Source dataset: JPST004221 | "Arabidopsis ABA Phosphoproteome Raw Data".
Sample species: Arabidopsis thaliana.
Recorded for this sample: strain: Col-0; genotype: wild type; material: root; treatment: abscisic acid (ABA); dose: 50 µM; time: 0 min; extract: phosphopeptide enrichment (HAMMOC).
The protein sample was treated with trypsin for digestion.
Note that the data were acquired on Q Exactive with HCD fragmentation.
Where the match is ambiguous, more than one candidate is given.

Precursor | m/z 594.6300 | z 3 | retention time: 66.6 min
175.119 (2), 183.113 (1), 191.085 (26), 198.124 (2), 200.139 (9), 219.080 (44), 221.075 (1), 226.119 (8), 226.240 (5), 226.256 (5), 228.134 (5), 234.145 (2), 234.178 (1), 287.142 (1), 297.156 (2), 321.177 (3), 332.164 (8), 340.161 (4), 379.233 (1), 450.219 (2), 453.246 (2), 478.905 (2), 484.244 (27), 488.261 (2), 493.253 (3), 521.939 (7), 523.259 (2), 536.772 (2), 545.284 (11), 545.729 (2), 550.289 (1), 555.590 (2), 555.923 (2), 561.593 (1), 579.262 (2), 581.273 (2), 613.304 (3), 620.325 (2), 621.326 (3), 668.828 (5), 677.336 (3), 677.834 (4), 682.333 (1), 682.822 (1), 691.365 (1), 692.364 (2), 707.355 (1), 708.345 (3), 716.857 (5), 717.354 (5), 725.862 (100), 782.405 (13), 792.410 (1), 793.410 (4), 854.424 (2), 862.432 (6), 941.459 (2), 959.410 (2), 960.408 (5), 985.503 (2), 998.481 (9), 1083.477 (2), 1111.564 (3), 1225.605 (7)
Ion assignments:
- 234.15: y2 +SK
- 321.18: y3 +S
- 450.22: y4 +E
- 579.26: y5 +E
- 707.36: y6 +K
- 854.42: y7 +F
- 941.46: y8 +S
- 998.48: y9 +G
- 1111.56: y10 +L
- 1225.61: y11 +N
- 613.30: y11^2
- 677.34: y12^2 +Q
- 725.86: y13^2 +P
- 484.24: y13^3
- 782.41: y14^2 +I
- 521.94: y14^3
- 219.08: b2 +SM
- 332.16: b3 +I
- 668.83: y12-NH3^2
- 716.86: y13-H2O^2
- 717.35: y13-NH3^2
- 191.09: a2
- 198.12: int(PQ-CO)
- 200.14: int(NL-CO)
- 226.12: int(PQ)
- 228.13: int(NL)
- 340.16: int(PQN)
- 453.25: int(IPQN)
- 677.83: y12^2 iso1
Rank 1: SMIPQNLGSFKEESSK (99%)
Modifications: none
Molecular formula: C76H124N20O27S
Precursor mass error: +0.9 ppm
Intensity explained: 78%
Measured neutral mass: 1780.868 Da